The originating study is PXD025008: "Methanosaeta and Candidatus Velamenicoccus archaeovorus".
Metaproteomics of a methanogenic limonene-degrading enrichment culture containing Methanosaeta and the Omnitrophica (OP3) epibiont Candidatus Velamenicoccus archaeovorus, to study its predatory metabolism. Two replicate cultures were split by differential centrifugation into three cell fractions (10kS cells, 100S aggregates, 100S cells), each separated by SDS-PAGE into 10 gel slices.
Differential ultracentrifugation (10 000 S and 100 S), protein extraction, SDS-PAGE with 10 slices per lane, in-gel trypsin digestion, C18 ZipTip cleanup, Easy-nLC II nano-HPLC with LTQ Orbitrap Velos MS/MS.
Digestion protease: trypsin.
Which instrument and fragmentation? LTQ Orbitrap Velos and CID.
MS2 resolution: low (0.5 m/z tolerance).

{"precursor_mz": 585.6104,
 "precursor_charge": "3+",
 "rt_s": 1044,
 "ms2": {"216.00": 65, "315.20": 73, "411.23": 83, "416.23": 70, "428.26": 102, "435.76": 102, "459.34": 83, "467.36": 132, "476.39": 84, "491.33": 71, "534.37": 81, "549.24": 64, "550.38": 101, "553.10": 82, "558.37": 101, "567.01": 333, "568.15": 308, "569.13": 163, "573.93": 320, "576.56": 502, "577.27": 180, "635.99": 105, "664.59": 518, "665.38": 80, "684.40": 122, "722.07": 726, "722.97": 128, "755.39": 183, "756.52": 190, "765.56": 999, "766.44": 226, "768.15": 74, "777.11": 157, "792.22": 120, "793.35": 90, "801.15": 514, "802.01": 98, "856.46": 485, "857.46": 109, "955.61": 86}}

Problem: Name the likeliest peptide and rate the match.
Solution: GPASDGAAEEPKADGAKPS [99%]

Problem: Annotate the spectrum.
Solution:
b(5)	428.26
y(9)(2+)	435.76
y(5)	459.34
b(6)-H2O	467.36
y(10)-H2O(2+)	491.33
y(17)(3+)	534.37
y(18)(3+)	567.01
y(13)(2+)	635.99
y(14)(2+)	664.59
y(15)(2+)	722.07
y(8)-H2O	755.39
y(16)(2+)	765.56
b(17)-H2O(2+)	768.15
b(17)(2+)	777.11
y(17)(2+)	801.15

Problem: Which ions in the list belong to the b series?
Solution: b5 and b17.

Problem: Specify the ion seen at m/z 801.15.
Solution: For m/z 801.15, the assignment is y(17)(2+): the last 17 residues (ASDGAAEEPKADGAKPS), charge 2+.